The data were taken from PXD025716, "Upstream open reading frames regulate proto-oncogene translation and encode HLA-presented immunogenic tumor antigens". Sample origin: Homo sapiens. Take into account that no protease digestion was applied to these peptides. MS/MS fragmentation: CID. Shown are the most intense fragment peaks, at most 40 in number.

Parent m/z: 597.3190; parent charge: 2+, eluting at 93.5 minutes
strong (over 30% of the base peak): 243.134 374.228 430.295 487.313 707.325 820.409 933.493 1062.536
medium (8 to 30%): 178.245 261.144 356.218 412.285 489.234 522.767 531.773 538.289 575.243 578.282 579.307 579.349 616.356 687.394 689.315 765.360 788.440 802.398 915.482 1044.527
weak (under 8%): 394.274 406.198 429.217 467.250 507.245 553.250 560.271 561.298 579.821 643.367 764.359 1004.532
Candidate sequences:
- EYLTAEILEL, 99%
PTMs: none
Molecular formula: C55H88N10O19
Theoretical neutral mass: 1192.6227 Da
Backbone bonds with an ion: 7 of 9
Order not shown by the fragments: E1-L3
Explained peaks: y2 at 261.144; y3 at 374.228; y4 at 487.313; y5 at 616.356; y6 at 687.394; y7 at 788.440; b3 at 406.198; b4 at 507.245; b5 at 578.282; b6 at 707.325; b7 at 820.409; b8 at 933.493; b9 at 1062.536; y2-H2O at 243.134; y3-H2O at 356.218; b4-H2O at 489.234; b5-H2O at 560.271; b6-H2O at 689.315; b7-H2O at 802.398; b8-H2O at 915.482; b9-H2O at 1044.527